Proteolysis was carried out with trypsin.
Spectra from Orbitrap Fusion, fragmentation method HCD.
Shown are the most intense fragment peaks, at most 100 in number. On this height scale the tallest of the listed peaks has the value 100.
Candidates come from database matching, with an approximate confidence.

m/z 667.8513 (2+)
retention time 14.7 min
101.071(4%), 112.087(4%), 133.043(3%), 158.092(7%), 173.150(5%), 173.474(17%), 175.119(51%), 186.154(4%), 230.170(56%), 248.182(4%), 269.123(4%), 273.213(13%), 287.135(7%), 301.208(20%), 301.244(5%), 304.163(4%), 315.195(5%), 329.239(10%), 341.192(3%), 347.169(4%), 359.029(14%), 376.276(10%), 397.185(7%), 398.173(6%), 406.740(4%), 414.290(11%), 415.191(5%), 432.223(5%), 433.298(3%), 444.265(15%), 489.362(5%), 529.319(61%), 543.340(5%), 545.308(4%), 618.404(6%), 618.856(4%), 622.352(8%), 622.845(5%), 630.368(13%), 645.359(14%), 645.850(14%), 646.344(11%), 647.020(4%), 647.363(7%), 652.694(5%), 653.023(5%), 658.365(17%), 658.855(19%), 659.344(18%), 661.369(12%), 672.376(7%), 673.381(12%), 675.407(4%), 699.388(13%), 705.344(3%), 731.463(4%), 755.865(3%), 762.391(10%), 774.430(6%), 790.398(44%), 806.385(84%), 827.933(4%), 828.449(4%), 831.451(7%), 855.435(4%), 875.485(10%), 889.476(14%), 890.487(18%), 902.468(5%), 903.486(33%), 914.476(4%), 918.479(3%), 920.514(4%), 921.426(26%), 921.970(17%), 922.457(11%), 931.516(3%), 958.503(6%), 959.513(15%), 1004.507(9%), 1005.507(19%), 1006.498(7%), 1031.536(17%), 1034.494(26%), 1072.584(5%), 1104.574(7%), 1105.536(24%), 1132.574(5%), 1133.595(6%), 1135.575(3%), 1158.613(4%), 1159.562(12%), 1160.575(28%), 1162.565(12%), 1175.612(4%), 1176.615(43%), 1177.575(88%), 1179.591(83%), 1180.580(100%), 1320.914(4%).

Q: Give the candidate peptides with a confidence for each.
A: [TMT6plex]-ALDTC[Carbamidomethyl]LQER (99%)

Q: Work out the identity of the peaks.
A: 101.07: imm Q; 112.09: imm R-NH3; 133.04: imm C(cam); 158.09: y1-NH3; 175.12: y1; 230.17: tag ion; 273.21: a1; 287.14: y2-NH3; 301.21: b1; 304.16: y2; 414.29: b2; 415.19: y3-NH3; 432.22: y3; 529.32: b3; 545.31: y4; 630.37: b4; 658.86: precursor-H2O++; 659.34: precursor-NH3++; 705.34: y5; 790.40: b5; 806.39: y6; 875.49: a6; 903.49: b6; 921.43: y7; 1031.54: b7; 1034.49: y8; 1160.58: b8